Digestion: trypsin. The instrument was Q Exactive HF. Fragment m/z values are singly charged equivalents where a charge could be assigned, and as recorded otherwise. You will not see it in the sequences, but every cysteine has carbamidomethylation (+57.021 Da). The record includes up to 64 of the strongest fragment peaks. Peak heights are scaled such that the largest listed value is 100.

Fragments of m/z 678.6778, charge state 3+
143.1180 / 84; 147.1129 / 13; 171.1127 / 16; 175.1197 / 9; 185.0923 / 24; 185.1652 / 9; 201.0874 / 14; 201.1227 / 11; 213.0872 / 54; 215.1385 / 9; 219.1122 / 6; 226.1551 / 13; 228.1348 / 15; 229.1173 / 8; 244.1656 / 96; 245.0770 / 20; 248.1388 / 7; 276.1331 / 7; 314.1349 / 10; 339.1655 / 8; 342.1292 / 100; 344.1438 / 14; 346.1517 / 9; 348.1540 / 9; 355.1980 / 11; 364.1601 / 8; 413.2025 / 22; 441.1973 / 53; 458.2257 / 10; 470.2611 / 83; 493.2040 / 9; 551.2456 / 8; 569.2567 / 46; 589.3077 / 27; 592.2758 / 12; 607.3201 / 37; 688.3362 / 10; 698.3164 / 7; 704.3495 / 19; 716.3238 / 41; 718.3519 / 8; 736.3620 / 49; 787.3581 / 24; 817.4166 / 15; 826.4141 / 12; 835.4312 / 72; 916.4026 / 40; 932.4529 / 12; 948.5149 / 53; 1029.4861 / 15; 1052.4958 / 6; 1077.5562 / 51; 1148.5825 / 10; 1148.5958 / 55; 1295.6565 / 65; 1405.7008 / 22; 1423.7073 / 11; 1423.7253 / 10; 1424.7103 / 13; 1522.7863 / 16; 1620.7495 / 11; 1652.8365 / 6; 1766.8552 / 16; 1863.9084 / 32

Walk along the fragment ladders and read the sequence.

Since the precursor at m/z 678.6778 has charge 3+, its neutral mass is 2033.012 Da.

y series, C-terminal end first, starting from the mass of water plus a proton (19.018):
y1 147.1129: +128.0951 = K
y2 244.1656: +97.0527 = P
y4 470.2611: +226.0955 = a gap that may be E + P (this step gives no order)
y5 607.3201: +137.0590 = H
y6 736.3620: +129.0419 = E
y7 835.4312: +99.0692 = V
y8 948.5149: +113.0837 = L/I
y9 1077.5562: +129.0413 = E
y10 1148.5958: +71.0396 = A
y11 1295.6565: +147.0607 = F
y12 1423.7253: +128.0688 = Q
y13 1522.7863: +99.0610 = V
y15 1766.8552: +244.0689 = a gap that may be D + E, or M(+15.99) + P (this step gives no order)
y16 1863.9084: +97.0532 = P
From the final y ion to the full peptide (MH+): 170.11 = a gap that may be A + V, or G + L/I (this step gives no order)

These singly charged ions give only part of the sequence: [170.11]P[244.0689]VQFAELVEH[226.0955]PK. Each L may be isoleucine.

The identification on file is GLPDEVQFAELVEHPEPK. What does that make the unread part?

170.11 = GL (calculated 170.106)
244.0689 = DE (calculated 244.070)
226.0955 = PE (calculated 226.095)
The peptide's calculated mass is 2033.011 Da.

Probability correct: 0.99
Labelled peaks:
342.1292 internal PDE
244.1656 y2
143.1180 a2
470.2611 y4
835.4312 y7
1295.6565 y11
1148.5958 y10
213.0872 internal PD
948.5149 y8
441.1973 internal PDEV
1077.5562 y9
736.3620 y6
569.2567 internal PDEVQ
716.3238 internal PDEVQF
607.3201 y5
1863.9084 y16
589.3077 y5-H2O
185.0923 internal PD-CO
1405.7008 y12-H2O
245.0770 internal DE
1766.8552 y15
1522.7863 y13
171.1127 b2
228.1348 internal VQ
817.4166 y7-H2O
344.1438 internal DEV
201.0874 internal AE
226.1551 y2-H2O
147.1129 y1
826.4141 y14++
932.4529 y16++
201.1227 internal EV-CO
355.1980 y3-H2O
1423.7253 y12
493.2040 internal EHPE
348.1540 internal FAE
346.1517 internal EHP-H2O
718.3519 y6-H2O
229.1173 internal EV
364.1601 internal EHP
276.1331 internal QF
248.1388 internal QF-CO
219.1122 internal FA